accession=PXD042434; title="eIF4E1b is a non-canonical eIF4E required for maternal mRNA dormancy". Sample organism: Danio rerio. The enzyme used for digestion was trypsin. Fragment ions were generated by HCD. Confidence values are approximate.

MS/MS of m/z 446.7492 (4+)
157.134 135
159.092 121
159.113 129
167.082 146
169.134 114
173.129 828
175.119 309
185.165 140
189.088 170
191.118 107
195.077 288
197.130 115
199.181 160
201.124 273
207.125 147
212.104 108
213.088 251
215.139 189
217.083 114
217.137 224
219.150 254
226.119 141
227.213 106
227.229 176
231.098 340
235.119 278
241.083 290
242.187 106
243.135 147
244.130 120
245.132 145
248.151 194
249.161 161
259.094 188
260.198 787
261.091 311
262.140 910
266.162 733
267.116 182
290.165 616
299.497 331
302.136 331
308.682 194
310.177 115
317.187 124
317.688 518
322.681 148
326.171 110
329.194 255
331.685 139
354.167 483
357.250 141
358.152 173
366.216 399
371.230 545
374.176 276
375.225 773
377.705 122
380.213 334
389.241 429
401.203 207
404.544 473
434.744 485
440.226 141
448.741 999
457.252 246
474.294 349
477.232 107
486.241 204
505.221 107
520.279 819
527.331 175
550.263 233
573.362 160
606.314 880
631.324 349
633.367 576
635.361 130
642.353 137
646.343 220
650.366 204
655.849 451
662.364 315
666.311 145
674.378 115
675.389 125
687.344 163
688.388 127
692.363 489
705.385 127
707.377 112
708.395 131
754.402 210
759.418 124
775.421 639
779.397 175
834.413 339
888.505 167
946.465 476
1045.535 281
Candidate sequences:
1. HKPEGLPHISDVVLDK (99%)
Molecular formula: C80H130N22O24
Error: +2.7 ppm
Matched intensity: 35%
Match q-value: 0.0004
Protein match: Eukaryotic translation initiation factor 4 gamma 1a isoform X1 (eif4g1a, A0A8M3B020)
Position in protein: 662-677
Protein's organism: Danio rerio
Measured neutral mass: 1782.968 Da
Termini: one end was not made by the enzyme
Residues whose order the peaks leave open: H1-K2, P3-L6, D15-K16
Peaks accounted for:
- y2-H2O, 244.130
- b2-H2O, 248.151
- y2, 262.140
- b2, 266.162
- b8^3, 299.497
- internal SDV, 302.136
- b6-H2O^2, 322.681
- b6^2, 331.685
- y3, 375.225
- b7^2, 380.213
- internal SDVV, 401.203
- b11^3, 404.544
- b8-NH3^2, 440.226
- b8^2, 448.741
- y4, 474.294
- internal PHISD, 550.263
- y5, 573.362
- b11^2, 606.314
- internal PEGLPH, 631.324
- b12^2, 655.849
- b6, 662.364
- y6, 688.388
- b13^2, 705.385
- b7, 759.418
- y7, 775.421
- y8, 888.505